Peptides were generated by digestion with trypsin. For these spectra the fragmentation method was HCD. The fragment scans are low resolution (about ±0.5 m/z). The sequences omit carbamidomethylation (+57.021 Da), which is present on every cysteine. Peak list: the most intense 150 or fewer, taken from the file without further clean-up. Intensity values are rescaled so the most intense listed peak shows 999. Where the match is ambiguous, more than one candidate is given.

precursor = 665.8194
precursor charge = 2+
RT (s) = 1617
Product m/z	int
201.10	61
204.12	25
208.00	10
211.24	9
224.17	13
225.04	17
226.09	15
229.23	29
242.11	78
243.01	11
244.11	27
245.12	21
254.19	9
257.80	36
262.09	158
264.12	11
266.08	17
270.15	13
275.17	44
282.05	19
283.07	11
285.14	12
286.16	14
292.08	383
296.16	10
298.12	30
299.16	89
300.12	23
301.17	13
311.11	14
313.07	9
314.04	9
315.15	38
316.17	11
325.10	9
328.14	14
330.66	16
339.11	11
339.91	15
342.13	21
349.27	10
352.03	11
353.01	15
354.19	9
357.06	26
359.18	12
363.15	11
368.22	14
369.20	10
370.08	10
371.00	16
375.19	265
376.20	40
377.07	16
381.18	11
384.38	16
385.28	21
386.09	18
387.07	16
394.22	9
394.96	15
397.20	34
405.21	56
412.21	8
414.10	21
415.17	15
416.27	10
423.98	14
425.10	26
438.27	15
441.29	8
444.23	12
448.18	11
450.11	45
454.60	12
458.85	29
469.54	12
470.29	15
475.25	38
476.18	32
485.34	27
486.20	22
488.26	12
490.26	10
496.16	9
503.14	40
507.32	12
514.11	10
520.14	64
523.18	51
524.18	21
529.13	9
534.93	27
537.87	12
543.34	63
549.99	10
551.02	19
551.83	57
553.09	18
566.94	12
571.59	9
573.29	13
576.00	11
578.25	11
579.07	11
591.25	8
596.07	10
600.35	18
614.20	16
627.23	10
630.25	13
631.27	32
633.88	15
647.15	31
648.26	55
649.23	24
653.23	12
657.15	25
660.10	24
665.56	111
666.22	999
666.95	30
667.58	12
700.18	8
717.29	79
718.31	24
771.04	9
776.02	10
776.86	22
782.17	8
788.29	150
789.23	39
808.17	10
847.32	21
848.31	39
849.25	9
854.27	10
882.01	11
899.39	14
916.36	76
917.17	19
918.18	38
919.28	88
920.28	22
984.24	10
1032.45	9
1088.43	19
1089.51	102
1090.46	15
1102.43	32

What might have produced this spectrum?
EVWQAGHFNSR
ID confidence: 0.99

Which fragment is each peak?
201.10 -> a2, 244.11 -> y2-H2O, 262.09 -> y2, 397.20 -> b3-H2O, 523.18 -> y4, 524.18 -> y4 iso1, 543.34 -> b4, 551.83 -> y9^2+, 614.20 -> b5, 653.23 -> b6-H2O, 717.29 -> y6, 718.31 -> y6 iso1, 788.29 -> y7, 789.23 -> y7 iso1, 899.39 -> y8-NH3, 916.36 -> y8, 917.17 -> y8 iso1, 1102.43 -> y9

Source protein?
Uncharacterized protein YoxC (yoxC, P28670), residues 91 to 101.

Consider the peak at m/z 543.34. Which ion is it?
m/z 543.34: b4, the first 4 residues (EVWQ), charge 1+.

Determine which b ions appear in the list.
b4 and b5.

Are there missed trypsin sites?
None.